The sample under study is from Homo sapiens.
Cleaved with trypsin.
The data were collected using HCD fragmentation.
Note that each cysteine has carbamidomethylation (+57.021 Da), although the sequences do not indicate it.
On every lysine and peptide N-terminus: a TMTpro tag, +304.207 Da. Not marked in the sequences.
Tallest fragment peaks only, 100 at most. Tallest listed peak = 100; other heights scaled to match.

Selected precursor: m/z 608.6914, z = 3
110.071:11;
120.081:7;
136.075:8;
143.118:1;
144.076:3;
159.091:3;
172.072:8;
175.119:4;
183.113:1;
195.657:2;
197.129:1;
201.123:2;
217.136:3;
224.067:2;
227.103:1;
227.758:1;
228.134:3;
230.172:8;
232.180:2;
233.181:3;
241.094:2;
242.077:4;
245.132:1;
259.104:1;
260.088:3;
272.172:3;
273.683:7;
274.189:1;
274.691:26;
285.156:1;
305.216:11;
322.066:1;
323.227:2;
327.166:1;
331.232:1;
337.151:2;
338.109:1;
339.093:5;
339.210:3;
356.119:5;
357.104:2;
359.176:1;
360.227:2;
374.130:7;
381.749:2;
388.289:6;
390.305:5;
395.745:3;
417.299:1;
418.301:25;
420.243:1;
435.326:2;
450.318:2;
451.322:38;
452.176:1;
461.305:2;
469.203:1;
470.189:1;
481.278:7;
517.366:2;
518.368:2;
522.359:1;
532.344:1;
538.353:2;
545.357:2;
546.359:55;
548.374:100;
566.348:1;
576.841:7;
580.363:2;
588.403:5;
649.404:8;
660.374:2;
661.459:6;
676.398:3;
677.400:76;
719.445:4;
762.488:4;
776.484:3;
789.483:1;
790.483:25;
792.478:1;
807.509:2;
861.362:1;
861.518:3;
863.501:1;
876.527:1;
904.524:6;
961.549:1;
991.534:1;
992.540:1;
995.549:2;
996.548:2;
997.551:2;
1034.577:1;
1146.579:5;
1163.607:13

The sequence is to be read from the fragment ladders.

For the precursor at m/z 608.6914 in charge state 3+, the neutral mass is 1823.052 Da.

The y series goes from the C-terminus, and its starting value is water plus a proton (19.018):
y1 451.322: +432.304 = K(+304.21)
y2 548.374: +97.052 = P
y3 661.459: +113.085 = L/I
y4 776.484: +115.025 = D
y(n) 1034.577: +258.093 = a mass that would fit E + E
From the final y ion to the full peptide (MH+): 789.48 = a gap, not read here

The b series goes from the N-terminus, and its starting value is a proton (1.007):
b1 418.301: +417.294 = L/I with the terminal +304.21
b2 546.359: +128.058 = Q
b3 677.400: +131.041 = M
b4 790.483: +113.083 = L/I
b5 904.524: +114.041 = N
b6 961.549: +57.025 = G
b8 1163.607: +202.058 = a gap consistent with A + M, or D + S
Last b ion to whole peptide (MH+, less water): 642.44 = a gap, not read here

Across the two ladders, b 961.549 to the complement of y 776.484: 87.03 = S

The matched peptide reads IQMINGSDLPK and has a calculated mass of 1823.047 Da. Caveat: nothing in these steps tells L from I.

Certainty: very high, 99%
Explained peaks:
* 144.076 = internal-NG-CO
* 172.072 = internal-NG
* 217.136 = internal-MI-CO
* 228.134 = internal-IN
* 241.094 = internal-NGS-H2O
* 242.077 = internal-GSD-H2O
* 245.132 = internal-MI
* 259.104 = internal-NGS
* 260.088 = internal-GSD
* 274.691 = y2++
* 285.156 = internal-ING
* 305.216 = tag ion
* 331.232 = y3++
* 359.176 = internal-MIN
* 374.130 = internal-NGSD
* 390.305 = a1+
* 418.301 = b1+
* 451.322 = y1+
* 518.368 = a2+
* 546.359 = b2+
* 548.374 = y2+
* 649.404 = a3+
* 660.374 = b3-NH3+
* 661.459 = y3+
* 677.400 = b3+
* 762.488 = a4+
* 776.484 = y4+
* 790.483 = b4+
* 876.527 = a5+
* 904.524 = b5+
* 961.549 = b6+
* 1034.577 = y7+
* 1146.579 = b8-NH3+
* 1163.607 = b8+